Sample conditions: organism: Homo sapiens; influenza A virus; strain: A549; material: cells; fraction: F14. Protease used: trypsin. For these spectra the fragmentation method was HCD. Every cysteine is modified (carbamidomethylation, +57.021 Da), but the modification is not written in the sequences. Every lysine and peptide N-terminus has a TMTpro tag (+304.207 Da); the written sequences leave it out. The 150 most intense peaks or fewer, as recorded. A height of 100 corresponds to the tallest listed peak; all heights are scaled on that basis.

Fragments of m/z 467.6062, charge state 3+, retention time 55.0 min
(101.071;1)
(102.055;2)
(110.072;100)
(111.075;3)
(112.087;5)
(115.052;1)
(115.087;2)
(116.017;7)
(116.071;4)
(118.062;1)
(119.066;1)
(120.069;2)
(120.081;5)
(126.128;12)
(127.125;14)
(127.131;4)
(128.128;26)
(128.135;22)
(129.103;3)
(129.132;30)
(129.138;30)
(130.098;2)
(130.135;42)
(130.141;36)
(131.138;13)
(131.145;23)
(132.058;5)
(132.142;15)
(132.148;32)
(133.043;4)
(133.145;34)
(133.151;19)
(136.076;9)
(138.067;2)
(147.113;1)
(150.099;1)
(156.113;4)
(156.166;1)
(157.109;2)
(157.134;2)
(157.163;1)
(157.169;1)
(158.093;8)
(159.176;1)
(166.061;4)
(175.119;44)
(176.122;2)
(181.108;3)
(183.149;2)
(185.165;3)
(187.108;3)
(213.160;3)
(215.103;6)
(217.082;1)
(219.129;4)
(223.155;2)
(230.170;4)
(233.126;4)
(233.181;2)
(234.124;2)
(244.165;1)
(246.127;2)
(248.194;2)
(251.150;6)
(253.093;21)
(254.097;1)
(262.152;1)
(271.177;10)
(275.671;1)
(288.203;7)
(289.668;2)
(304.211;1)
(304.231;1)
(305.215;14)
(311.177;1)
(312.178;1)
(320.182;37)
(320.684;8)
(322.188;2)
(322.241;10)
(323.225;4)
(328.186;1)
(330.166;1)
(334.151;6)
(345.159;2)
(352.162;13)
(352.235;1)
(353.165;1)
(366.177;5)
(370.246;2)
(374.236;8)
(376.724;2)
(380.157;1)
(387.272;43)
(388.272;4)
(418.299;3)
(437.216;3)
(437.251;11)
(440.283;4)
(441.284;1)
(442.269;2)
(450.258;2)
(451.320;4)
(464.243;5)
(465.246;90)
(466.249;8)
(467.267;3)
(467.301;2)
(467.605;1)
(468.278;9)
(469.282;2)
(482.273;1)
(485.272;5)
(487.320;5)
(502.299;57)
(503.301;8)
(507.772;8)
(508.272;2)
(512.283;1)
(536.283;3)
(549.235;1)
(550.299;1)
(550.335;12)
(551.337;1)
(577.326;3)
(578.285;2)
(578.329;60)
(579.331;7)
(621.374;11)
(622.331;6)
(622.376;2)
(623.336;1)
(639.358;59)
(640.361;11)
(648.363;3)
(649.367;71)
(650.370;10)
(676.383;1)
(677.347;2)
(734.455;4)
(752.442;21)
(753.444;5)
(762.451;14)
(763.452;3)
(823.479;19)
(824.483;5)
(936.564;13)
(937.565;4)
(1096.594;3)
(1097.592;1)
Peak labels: {"175.119": "y1 +R", "288.203": "y2 +I", "387.272": "y3 +V", "502.299": "y4 +D", "639.358": "y5 +H", "320.182": "y5²⁺", "752.442": "y6 +I", "376.724": "y6²⁺", "823.479": "y7 +A", "936.564": "y8 +L", "465.246": "b1 +C", "578.329": "b2 +L", "649.367": "b3 +A", "762.451": "b4 +I", "450.258": "b5²⁺ +H", "507.772": "b6²⁺ +D", "157.109": "y1-H2O", "158.093": "y1-NH3", "271.177": "y2-NH3", "370.246": "y3-NH3", "485.272": "y4-NH3", "622.331": "y5-NH3", "311.177": "y5-H2O²⁺", "437.251": "a1", "550.335": "a2", "621.374": "a3", "734.455": "a4", "467.605": "prec³⁺", "185.165": "internal VI-CO", "187.108": "internal DV-CO", "213.160": "internal VI", "215.103": "internal DV", "223.155": "internal IH-CO", "251.150": "internal IH", "253.093": "internal HD", "322.188": "internal AIH", "328.186": "internal DVI", "352.162": "internal HDV", "366.177": "internal IHD", "437.216": "internal AIHD", "110.072": "imm(H)", "112.087": "imm(R-NH3)", "133.043": "imm(C(cam))", "305.215": "tag ion", "126.128": "reporter ion", "127.125": "reporter ion", "127.131": "reporter ion", "128.128": "reporter ion", "128.135": "reporter ion", "129.132": "reporter ion", "129.138": "reporter ion", "130.135": "reporter ion", "130.141": "reporter ion", "131.138": "reporter ion", "131.145": "reporter ion", "132.142": "reporter ion", "132.148": "reporter ion", "133.145": "reporter ion", "133.151": "reporter ion", "111.075": "imm(H) 13C", "176.122": "y1 13C", "254.097": "internal HD 13C", "320.684": "y5²⁺ 13C", "353.165": "internal HDV 13C", "388.272": "y3 13C", "466.249": "b1 13C", "503.301": "y4 13C", "508.272": "b6²⁺ 13C", "551.337": "a2 13C", "579.331": "b2 13C", "622.376": "a3 13C", "623.336": "y5-NH3 13C", "640.361": "y5 13C", "650.370": "b3 13C", "753.444": "y6 13C", "763.452": "b4 13C", "824.483": "y7 13C", "937.565": "y8 13C"}
Possible sequences:
- CLAIHDVIR | 99%
Mods: only the fixed ones; Chemical formula: C55[13C]7H106N16[15N]2O16S; Monoisotopic mass: 1399.7930 Da; Share of listed intensity explained: 87%; Bond coverage: 8 of 8; Protein match: Probable ATP-dependent RNA helicase DHX40 (DHX40, Q8IX18); Species: Homo sapiens